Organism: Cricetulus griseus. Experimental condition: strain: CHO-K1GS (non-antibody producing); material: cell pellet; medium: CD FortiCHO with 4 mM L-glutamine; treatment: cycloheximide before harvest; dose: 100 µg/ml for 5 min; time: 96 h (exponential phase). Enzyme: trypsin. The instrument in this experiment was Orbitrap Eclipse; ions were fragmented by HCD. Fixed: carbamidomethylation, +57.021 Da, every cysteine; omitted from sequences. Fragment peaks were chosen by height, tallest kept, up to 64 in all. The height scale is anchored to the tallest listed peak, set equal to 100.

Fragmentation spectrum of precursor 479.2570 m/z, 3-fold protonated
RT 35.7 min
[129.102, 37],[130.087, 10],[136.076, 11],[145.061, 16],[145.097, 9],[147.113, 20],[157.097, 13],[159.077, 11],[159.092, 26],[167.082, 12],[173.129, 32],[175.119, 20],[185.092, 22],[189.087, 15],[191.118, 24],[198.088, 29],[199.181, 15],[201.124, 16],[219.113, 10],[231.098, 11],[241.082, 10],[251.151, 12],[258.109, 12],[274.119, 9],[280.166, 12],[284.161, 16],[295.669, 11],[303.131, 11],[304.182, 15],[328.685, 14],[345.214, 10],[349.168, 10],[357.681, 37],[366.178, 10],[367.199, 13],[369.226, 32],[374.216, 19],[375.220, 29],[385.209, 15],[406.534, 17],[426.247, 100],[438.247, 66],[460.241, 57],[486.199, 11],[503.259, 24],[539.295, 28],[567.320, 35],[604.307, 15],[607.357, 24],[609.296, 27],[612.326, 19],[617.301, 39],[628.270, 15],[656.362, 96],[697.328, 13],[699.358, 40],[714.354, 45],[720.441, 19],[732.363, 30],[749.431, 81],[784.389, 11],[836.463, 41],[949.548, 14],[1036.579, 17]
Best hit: GSASPSLSPLTPGHK
P(correct): 0.99
Monoisotopic mass: 1434.7467 Da
Precursor error: +1.7 ppm
Cleavages seen: 10 of 14
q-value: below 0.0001
Neutral mass: 1434.749 Da
Assigned peaks:
ion	m/z
y1-H2O	129.102
y1-NH3	130.087
b2	145.061
y1	147.113
b3-H2O	198.088
b4	303.131
y7²⁺	375.220
int. SPSL	385.209
y4	438.247
y5	539.295
y11²⁺	567.320
y7	749.431
b9	784.389
y8	836.463
y9	949.548
y10	1036.579
Another precursor seems to contribute: KIHIDLPNEQAR (3+, m/z 478.60): y1 175.119, y3 374.216, y4 503.259, b5 607.357, y5 617.301, y6 714.354, b6 720.441